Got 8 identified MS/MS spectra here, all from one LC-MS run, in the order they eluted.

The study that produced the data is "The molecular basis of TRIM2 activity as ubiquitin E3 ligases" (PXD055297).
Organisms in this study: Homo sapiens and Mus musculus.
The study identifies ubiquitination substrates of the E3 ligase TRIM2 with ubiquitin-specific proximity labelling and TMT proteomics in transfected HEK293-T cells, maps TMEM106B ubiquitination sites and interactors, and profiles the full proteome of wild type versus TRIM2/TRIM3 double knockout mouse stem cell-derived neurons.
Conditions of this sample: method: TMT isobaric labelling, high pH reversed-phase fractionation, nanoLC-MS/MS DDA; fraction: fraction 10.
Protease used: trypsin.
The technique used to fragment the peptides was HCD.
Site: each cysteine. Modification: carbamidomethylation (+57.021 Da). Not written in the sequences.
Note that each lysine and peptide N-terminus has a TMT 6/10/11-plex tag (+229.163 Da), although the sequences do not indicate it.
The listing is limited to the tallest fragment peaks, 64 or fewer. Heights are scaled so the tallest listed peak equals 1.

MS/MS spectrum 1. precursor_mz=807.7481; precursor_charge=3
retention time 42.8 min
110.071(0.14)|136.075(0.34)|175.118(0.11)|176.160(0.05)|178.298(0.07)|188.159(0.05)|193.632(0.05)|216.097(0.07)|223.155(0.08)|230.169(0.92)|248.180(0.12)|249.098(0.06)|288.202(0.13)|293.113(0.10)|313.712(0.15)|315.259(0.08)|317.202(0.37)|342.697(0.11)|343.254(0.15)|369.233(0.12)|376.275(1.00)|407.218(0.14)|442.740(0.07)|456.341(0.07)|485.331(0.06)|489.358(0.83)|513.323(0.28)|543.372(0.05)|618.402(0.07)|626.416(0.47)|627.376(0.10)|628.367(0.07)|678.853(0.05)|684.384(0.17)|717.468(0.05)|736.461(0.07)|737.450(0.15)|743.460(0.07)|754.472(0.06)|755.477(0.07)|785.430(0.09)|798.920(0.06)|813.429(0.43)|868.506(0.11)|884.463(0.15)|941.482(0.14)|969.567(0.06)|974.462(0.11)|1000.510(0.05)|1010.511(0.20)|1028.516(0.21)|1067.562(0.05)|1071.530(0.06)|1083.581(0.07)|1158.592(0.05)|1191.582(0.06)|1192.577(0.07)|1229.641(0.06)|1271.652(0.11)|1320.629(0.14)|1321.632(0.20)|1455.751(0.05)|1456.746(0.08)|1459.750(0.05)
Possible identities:
1. SPVNGEAGSYEMTNQHIK as its M+1 isotope (confidence 99%)
PTMs: only the fixed ones
Calculated mass: 2419.2208 Da
Matched intensity: 73%
Protein's organism: Mus musculus
Identified fragments: 376.275 y1; 489.358 y2; 626.416 y3; 313.712 y3(2+); 754.472 y4; 969.567 y6; 1229.641 y8; 317.202 b1; 513.323 b3; 684.384 b5; 813.429 b6; 884.463 b7; 941.482 b8; 1028.516 b9; 1191.582 b10; 1320.629 b11; 736.461 y4-H2O; 737.450 y4-NH3; 369.233 y4-NH3(2+); 1083.581 y7-NH3; 1010.511 b9-H2O; 485.331 a3; 785.430 a6; 216.097 internal TN; 293.113 internal YE; 110.071 Imm-H; 136.075 Imm-Y; 230.169 whole tag; 755.477 y4+i; 1192.577 b10+i; 1321.632 b11+i

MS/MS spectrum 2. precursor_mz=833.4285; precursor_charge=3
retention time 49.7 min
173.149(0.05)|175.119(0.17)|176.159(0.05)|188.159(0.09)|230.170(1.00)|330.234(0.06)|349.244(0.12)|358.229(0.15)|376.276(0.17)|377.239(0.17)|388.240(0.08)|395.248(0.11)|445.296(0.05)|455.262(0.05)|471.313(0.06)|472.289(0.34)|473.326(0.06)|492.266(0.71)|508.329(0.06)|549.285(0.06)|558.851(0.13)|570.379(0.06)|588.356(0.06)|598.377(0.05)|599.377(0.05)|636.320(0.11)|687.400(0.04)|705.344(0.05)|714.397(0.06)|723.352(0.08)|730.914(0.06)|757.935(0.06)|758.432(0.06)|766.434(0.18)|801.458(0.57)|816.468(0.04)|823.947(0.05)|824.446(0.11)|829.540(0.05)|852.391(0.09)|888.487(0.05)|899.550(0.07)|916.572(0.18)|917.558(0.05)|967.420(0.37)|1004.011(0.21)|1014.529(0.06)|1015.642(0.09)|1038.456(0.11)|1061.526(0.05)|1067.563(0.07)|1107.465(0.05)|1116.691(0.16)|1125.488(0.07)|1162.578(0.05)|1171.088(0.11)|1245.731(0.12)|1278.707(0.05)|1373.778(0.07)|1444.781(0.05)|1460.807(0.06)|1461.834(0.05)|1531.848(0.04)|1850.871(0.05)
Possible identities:
1. FN(+0.98)GSSEDASQETVSKPSLR (confidence 99%)
PTMs: deamidation on N2
Calculated mass: 2497.2702 Da
Matched intensity: 69%
Protein's organism: Mus musculus
Identified fragments: 175.119 y1; 472.289 y4; 829.540 y5; 916.572 y6; 1015.642 y7; 508.329 y7(2+); 1116.691 y8; 558.851 y8(2+); 1245.731 y9; 1373.778 y10; 687.400 y10(2+); 1460.807 y11; 730.914 y11(2+); 1531.848 y12; 766.434 y12(2+); 823.947 y13(2+); 1004.011 y17(2+); 1061.526 y18(2+); 377.239 b1; 492.266 b2; 549.285 b3; 636.320 b4; 723.352 b5; 852.391 b6; 967.420 b7; 1038.456 b8; 1125.488 b9; 1162.578 b18(2+); 455.262 y4-NH3; 899.550 y6-NH3; 705.344 b5-H2O; 1107.465 b9-H2O; 349.244 a1; 445.296 internal SK; 230.170 whole tag; 824.446 y13(2+)+i

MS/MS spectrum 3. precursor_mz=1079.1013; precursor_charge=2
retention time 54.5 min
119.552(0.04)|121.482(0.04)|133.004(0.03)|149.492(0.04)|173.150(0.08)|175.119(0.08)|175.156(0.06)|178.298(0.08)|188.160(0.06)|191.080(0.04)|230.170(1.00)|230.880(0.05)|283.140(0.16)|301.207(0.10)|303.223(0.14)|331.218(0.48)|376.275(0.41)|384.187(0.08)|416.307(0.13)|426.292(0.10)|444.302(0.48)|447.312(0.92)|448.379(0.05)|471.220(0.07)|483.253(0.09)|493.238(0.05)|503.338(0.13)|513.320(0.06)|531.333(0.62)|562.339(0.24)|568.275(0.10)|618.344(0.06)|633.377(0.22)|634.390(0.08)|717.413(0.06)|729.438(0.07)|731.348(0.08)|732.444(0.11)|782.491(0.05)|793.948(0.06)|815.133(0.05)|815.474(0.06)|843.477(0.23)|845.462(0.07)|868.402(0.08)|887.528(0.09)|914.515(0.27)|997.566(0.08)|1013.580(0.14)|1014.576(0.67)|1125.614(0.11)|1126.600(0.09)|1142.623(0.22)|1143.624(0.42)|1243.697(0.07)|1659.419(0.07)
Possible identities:
1. TLSPTNAVEPGQVADAK as its M+1 isotope (confidence 99%)
PTMs: only the fixed ones
Calculated mass: 2155.1890 Da
Matched intensity: 80%
Protein's organism: Mus musculus
Identified fragments: 376.275 y1; 447.312 y2; 562.339 y3; 633.377 y4; 732.444 y5; 1014.576 y8; 1143.624 y9; 331.218 b1; 444.302 b2; 531.333 b3; 729.438 b5; 843.477 b6; 914.515 b7; 1013.580 b8; 1142.623 b9; 1126.600 y9-NH3; 426.292 b2-H2O; 513.320 b3-H2O; 303.223 a1; 416.307 a2; 503.338 a3; 283.140 internal PGQ; 384.187 internal PTNA; 483.253 internal PTNAV; 568.275 internal PGQVAD; 230.170 whole tag

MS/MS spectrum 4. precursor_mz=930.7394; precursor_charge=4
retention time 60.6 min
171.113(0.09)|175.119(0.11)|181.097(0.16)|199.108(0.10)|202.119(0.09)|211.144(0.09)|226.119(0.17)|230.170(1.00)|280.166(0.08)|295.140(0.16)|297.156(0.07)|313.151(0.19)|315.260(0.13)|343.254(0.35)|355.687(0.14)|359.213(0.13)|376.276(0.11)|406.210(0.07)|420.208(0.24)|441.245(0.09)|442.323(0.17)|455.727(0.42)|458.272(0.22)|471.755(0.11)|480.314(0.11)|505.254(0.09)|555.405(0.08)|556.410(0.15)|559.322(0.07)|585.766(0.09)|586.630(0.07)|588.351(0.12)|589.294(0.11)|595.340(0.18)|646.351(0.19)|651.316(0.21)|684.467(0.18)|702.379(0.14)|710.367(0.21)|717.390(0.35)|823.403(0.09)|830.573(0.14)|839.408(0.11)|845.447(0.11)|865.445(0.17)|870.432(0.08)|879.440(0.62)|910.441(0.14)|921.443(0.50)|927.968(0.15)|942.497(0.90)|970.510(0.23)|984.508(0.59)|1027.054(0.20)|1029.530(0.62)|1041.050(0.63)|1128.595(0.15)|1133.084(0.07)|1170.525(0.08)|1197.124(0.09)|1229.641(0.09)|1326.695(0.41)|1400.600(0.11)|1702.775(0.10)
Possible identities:
1. LHDDEAMETEKPLLPSQPTVSPQASTPVSR as its M+1 isotope (confidence 99%)
PTMs: only the fixed ones
Calculated mass: 3717.9289 Da
Matched intensity: 77%
Protein's organism: Mus musculus
Identified fragments: 175.119 y1; 458.272 y4; 559.322 y5; 280.166 y5(2+); 646.351 y6; 717.390 y7; 845.447 y8; 942.497 y9; 471.755 y9(2+); 1029.530 y10; 1128.595 y11; 1229.641 y12; 1326.695 y13; 343.254 b1; 480.314 b2; 595.340 b3; 710.367 b4; 355.687 b4(2+); 839.408 b5; 420.208 b5(2+); 910.441 b6; 455.727 b6(2+); 1170.525 b8; 585.766 b8(2+); 879.440 b11(2+); 586.630 b11(3+); 927.968 b12(2+); 984.508 b13(2+); 1041.050 b14(2+); 1133.084 b16(2+); 1197.124 b17(2+); 441.245 y4-NH3; 870.432 b11-H2O(2+); 315.260 a1; 171.113 internal PT-CO; 181.097 internal PT-H2O; 199.108 internal PT; 211.144 internal PL; 226.119 internal QP; 295.140 internal PSQ-H2O; 297.156 internal PQA; 313.151 internal PSQ; 588.351 internal TEK; 230.170 whole tag

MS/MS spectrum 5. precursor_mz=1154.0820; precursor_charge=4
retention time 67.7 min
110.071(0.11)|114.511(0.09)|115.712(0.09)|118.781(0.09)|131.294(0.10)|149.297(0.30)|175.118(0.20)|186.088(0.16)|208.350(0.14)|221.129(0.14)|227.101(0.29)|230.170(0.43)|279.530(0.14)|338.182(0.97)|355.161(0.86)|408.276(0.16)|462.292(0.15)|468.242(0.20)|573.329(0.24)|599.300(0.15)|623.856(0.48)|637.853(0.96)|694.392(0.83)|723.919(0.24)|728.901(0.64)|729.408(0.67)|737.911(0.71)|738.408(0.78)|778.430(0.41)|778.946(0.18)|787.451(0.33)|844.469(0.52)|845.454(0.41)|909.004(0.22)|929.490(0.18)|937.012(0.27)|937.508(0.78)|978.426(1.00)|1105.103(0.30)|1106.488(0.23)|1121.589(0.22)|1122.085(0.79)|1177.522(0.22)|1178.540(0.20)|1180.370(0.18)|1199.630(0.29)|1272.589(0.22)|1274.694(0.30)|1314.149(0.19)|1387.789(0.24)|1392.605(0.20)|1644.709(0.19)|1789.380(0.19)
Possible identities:
1. VKEENSEISVNAGGIPEQIQSLSVHDSQAQPNANEDYR as its M+2 isotope (confidence 90%)
PTMs: only the fixed ones
Calculated mass: 4610.2891 Da
Matched intensity: 70%
Protein's organism: Mus musculus
Identified fragments: 175.118 y1; 338.182 y2; 978.426 y8; 1106.488 y9; 1177.522 y10; 1392.605 y12; 1644.709 y14; 408.276 b3(2+); 573.329 b6(2+); 1274.694 b7; 637.853 b7(2+); 1387.789 b8; 694.392 b8(2+); 737.911 b9(2+); 787.451 b10(2+); 844.469 b11(2+); 937.012 b14(2+); 728.901 b9-H2O(2+); 729.408 b9-NH3(2+); 778.430 b10-H2O(2+); 778.946 b10-NH3(2+); 186.088 internal NA; 227.101 internal PE; 355.161 internal PEQ; 468.242 internal IPEQ; 110.071 Imm-H; 230.170 whole tag; 738.408 b9(2+)+i; 937.508 b14(2+)+i

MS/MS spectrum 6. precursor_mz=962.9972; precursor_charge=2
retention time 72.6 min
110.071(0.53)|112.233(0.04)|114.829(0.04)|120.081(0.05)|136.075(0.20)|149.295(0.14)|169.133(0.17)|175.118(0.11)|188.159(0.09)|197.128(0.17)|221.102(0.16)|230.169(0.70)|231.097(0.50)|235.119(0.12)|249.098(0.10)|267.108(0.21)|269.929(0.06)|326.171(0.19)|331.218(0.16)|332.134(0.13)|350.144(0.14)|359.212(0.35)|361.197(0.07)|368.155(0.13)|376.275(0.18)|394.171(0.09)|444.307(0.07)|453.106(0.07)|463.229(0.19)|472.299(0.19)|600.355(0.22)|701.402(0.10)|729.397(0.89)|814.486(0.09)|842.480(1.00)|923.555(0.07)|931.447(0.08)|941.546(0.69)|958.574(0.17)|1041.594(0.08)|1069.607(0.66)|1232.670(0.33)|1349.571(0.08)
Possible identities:
1. ELQELVQYPVEHPD (confidence 99%)
PTMs: only the fixed ones
Calculated mass: 1923.9781 Da
Matched intensity: 82%
Protein's organism: Homo sapiens
Identified fragments: 231.097 y2; 368.155 y3; 359.212 b1; 472.299 b2; 600.355 b3; 729.397 b4; 842.480 b5; 941.546 b6; 1069.607 b7; 1232.670 b8; 350.144 y3-H2O; 331.218 a1; 701.402 a4; 814.486 a5; 169.133 internal PV-CO; 197.128 internal PV; 235.119 internal HP; 249.098 internal EH-H2O; 267.108 internal EH; 326.171 internal PVE; 463.229 internal PVEH; 110.071 Imm-H; 136.075 Imm-Y; 230.169 whole tag

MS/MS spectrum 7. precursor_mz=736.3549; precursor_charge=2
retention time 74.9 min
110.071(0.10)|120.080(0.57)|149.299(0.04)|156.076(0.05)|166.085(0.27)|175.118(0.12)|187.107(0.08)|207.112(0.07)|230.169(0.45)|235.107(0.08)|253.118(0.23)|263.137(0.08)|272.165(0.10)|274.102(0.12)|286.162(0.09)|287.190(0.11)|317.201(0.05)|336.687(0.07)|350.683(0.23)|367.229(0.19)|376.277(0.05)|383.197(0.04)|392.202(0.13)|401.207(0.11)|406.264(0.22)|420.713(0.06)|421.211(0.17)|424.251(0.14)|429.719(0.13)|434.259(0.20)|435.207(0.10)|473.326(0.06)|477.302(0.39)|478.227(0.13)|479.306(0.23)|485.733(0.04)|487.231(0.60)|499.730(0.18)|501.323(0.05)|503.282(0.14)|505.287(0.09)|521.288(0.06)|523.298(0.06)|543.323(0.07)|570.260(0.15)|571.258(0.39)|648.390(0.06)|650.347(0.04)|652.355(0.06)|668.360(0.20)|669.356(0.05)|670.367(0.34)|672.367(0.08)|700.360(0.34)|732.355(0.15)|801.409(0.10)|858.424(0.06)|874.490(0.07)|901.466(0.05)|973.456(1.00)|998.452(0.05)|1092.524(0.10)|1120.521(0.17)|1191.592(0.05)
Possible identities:
1. HGFETGDFVSF (confidence 99%)
PTMs: only the fixed ones
Calculated mass: 1470.6982 Da
Matched intensity: 53%
Protein's organism: Mus musculus
Identified fragments: 166.085 y1; 253.118 y2; 367.229 b1; 424.251 b2; 700.360 b4; 801.409 b5; 401.207 b5(2+); 858.424 b6; 429.719 b6(2+); 973.456 b7; 487.231 b7(2+); 1120.521 b8; 235.107 y2-H2O; 392.202 b5-H2O(2+); 420.713 b6-H2O(2+); 478.227 b7-H2O(2+); 543.323 a3; 672.367 a4; 1092.524 a8; 187.107 internal VS; 274.102 internal TGD; 110.071 Imm-H; 120.080 Imm-F; 230.169 whole tag

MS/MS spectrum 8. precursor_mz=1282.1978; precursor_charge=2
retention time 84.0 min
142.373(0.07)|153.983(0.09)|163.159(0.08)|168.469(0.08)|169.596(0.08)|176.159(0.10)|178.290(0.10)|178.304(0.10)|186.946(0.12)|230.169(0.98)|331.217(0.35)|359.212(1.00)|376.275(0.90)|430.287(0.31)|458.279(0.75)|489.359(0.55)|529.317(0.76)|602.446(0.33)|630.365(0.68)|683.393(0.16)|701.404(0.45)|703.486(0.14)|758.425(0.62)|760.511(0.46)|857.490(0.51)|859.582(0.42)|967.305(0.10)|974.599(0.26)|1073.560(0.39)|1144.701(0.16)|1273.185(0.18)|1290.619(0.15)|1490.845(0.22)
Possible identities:
1. EVATAGVTDSEEGIDVGTLLK as its M+1 isotope (confidence 99%)
PTMs: only the fixed ones
Calculated mass: 2561.3842 Da
Matched intensity: 89%
Protein's organism: Mus musculus
Identified fragments: 376.275 y1; 489.359 y2; 602.446 y3; 703.486 y4; 760.511 y5; 859.582 y6; 974.599 y7; 1144.701 y9; 359.212 b1; 458.279 b2; 529.317 b3; 630.365 b4; 701.404 b5; 758.425 b6; 857.490 b7; 1073.560 b9; 683.393 b5-H2O; 331.217 a1; 430.287 a2; 1273.185 p-NH3(2+); 230.169 whole tag